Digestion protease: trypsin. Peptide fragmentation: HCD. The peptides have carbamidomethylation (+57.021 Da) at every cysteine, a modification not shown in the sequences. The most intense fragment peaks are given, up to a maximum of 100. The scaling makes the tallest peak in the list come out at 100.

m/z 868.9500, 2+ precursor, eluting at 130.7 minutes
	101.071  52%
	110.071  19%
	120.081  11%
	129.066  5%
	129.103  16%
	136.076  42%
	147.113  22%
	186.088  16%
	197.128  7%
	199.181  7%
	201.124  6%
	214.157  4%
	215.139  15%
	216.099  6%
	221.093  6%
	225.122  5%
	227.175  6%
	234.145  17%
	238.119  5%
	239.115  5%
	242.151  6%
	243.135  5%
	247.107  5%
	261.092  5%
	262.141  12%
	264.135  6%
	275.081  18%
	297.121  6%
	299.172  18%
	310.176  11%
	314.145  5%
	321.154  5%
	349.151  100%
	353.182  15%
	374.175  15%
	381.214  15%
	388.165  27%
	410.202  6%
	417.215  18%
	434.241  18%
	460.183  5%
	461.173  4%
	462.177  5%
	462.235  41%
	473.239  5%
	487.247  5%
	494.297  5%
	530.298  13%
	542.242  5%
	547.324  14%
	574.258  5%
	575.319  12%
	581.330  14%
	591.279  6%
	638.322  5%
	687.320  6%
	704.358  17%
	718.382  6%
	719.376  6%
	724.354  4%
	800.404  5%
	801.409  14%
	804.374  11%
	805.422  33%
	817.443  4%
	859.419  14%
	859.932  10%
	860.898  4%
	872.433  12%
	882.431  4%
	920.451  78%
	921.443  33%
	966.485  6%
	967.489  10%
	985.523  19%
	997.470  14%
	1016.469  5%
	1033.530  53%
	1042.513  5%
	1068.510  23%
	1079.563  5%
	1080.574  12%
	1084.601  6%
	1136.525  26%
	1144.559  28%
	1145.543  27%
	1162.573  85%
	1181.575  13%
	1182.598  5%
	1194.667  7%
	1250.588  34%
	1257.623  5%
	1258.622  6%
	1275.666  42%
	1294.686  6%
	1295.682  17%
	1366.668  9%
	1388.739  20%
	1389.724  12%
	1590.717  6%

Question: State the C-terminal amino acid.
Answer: Lysine, i.e. K.

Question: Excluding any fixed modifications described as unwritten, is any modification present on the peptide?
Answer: Yes (deamidation on N8).

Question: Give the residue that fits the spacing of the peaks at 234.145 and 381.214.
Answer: The gap comes to 147.069. The residue that fits is phenylalanine (F), residue mass 147.068.

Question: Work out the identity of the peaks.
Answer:
- 147.113: y1 +K
- 234.145: y2 +S
- 381.214: y3 +F
- 494.297: y4 +L
- 581.330: y5 +S
- 718.382: y6 +H
- 805.422: y7 +S
- 920.451: y8 +N[Deamidated]
- 1033.530: y9 +I
- 1162.573: y10 +E
- 1275.666: y11 +I
- 1388.739: y12 +L
- 221.093: b2 +YG
- 349.151: b3 +Q
- 462.235: b4 +L
- 575.319: b5 +I
- 704.358: b6 +E
- 817.443: b7 +I
- 129.103: y1-H2O
- 1144.559: y10-H2O
- 1145.543: y10-NH3
- 1258.622: y11-NH3
- 321.154: a3
- 434.241: a4
- 547.324: a5
- 859.932: parent-H2O²⁺
- 186.088: GQ internal
- 199.181: LI-CO internal
- 201.124: SL internal
- 214.157: QL-CO internal
- 215.139: IE-CO internal
- 225.122: IE-H2O internal
- 227.175: LI internal
- 242.151: QL internal
- 243.135: IE internal
- 299.172: GQL internal
- 101.071: Q immonium
- 110.071: H immonium
- 120.081: F immonium
- 136.076: Y immonium

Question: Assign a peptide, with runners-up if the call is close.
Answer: YGQLIEIN[Deamidated]SHSLFSK - almost certain

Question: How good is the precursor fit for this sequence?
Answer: Theory gives m/z 868.9463; the error is then +4.2 ppm.

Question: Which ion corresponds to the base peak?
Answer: The identity of the m/z 349.151 peak is b3: the first 3 residues (YGQ), charge 1+.